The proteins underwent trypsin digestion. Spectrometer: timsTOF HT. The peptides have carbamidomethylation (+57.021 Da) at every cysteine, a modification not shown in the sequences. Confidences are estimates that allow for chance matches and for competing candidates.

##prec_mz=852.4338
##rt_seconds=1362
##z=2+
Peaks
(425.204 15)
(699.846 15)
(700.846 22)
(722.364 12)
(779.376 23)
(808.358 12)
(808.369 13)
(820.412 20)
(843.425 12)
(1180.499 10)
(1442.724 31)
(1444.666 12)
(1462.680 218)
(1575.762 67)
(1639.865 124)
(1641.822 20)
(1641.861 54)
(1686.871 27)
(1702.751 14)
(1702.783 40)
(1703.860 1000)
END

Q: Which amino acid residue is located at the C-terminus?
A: Residue: lysine (K).

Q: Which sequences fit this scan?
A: KLPGKGWEHM[Oxidation]VYDK
Confidence: 0.99
Lower-ranked matches: n/a

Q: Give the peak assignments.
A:
425.20,y3
779.38,b13++
808.37,y6
843.43,precursor-H2O++
1180.50,y9
1442.72,b12
1444.67,y12-H2O
1462.68,y12
1575.76,y13
1703.86,precursor

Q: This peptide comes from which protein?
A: RHS repeat-associated core domain-containing protein (D1631_08675, A0A3M7TFX6), residues 421 to 434 (not unique: other genes encoding it, 9).

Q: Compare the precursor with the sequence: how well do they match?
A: Compared with the calculated m/z (852.4323), the error amounts to +1.7 ppm.